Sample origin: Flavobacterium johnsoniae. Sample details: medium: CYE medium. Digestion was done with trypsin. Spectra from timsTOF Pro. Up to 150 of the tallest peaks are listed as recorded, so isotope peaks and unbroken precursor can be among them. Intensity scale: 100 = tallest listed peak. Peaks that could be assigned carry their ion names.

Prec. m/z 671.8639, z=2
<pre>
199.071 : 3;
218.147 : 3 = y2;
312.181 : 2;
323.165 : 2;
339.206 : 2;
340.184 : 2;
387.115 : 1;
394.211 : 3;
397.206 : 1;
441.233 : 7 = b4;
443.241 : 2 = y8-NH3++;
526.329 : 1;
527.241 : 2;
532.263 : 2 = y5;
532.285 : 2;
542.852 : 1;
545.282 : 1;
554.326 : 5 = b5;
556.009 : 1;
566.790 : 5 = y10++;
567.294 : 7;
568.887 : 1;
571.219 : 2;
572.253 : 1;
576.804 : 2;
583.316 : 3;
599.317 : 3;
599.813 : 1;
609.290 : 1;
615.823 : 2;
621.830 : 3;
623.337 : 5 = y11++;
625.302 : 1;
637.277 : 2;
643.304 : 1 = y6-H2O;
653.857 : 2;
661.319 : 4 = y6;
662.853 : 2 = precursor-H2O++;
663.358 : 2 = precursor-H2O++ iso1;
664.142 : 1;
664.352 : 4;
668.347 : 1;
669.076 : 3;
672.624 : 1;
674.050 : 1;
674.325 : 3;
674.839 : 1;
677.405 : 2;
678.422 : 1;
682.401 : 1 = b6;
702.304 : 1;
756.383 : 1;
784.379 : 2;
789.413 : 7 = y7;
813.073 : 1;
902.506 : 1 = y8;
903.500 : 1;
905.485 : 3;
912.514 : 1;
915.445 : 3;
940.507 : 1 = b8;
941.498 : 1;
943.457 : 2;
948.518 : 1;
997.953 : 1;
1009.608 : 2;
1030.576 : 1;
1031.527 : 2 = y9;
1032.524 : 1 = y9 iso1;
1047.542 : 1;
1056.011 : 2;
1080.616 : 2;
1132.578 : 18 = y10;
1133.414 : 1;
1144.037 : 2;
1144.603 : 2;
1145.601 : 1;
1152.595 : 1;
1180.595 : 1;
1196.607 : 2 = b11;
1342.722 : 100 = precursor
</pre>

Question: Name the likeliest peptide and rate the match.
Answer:
1. PITEIKEENAAK, very strong, 99%

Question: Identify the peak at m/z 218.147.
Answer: It is y2 at m/z 218.147: the last 2 residues (AK), charge 1+.

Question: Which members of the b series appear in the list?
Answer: b4, b5, b6, b8 and b11.

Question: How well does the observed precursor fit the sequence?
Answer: Error in ppm: -0.6 (calculated m/z 671.8643).

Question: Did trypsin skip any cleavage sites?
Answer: Count: 1. Location: after K6.